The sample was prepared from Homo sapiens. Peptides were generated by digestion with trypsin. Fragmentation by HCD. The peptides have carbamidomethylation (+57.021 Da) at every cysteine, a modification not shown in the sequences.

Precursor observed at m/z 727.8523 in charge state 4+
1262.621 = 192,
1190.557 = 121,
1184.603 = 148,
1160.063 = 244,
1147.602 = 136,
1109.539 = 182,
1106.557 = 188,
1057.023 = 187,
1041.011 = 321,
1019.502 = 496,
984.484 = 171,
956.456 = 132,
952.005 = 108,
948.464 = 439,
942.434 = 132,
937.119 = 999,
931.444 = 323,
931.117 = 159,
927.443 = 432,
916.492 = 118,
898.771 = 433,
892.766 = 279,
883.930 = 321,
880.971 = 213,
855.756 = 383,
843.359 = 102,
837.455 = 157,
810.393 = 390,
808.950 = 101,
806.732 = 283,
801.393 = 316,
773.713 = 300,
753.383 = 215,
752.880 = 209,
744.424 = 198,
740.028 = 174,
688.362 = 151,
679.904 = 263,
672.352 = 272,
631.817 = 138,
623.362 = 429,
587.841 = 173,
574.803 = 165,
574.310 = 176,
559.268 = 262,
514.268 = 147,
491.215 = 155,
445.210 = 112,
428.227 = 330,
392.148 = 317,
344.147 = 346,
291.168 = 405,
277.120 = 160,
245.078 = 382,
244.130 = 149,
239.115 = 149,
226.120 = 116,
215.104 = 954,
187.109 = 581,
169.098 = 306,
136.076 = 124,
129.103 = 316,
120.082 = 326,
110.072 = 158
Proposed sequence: VDEFVTHNLSFDEIN[Deamidated]KAFELMHSGK (prob. 0.99)
Formula: C130H194N32O42S
Calculated monoisotopic mass: 2907.3749 Da
Mass error: +1.8 ppm
Bond coverage: 22 of 24
Taxon: Homo sapiens
Assigned peaks: imm(H) at 110.07, imm(F) at 120.08, y1-18 at 129.10, a2 at 187.11, b2 at 215.10, internal TH at 239.12, internal N[Deamidated]K at 244.13, internal DE at 245.08, internal EF at 277.12, y3 at 291.17, b3 at 344.15, internal DEF at 392.15, y4 at 428.23, b4 at 491.22, y5 at 559.27, y11^2 at 631.82, y6 at 672.35, y12^2 at 688.36, y19^3 at 740.03, y13^2 at 752.88, y13^2+i at 753.38, y20^3 at 773.71, y7 at 801.39, y21^3 at 806.73, y14^2 at 810.39, y22^3 at 855.76, y15^2 at 883.93, y23^3 at 898.77, y16^2 at 927.44, y8-17 at 931.44, y24^3 at 937.12, b8 at 942.43, y8 at 948.46, y9 at 1019.50, y18^2 at 1041.01, y19^2 at 1109.54, y10 at 1147.60, y20^2 at 1160.06, y11 at 1262.62